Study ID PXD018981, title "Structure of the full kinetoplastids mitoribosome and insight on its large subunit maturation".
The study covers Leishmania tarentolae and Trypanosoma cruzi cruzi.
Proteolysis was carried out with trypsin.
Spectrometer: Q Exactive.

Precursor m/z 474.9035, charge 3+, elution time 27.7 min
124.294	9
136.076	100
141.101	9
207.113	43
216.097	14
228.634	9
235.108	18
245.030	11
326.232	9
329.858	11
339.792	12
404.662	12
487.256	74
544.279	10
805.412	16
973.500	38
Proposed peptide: YATNPANTSKAER (prob. 0.90)
Modified residues: none; Elemental formula: C59H95N19O22; Theoretical neutral mass: 1421.6899 Da; Explained intensity: 80%; Bonds covered: 4 of 12; Precursor neutral mass: 1421.689 Da; Order not shown by the fragments: Y1-A2, P5-A6, N7-R13
Fragment annotation: 136.076 (immonium Y) | 487.256 (y9++) | 207.113 (a2) | 973.500 (y9) | 235.108 (b2) | 805.412 (y7) | 216.097 (int. TN) | 544.279 (y10++)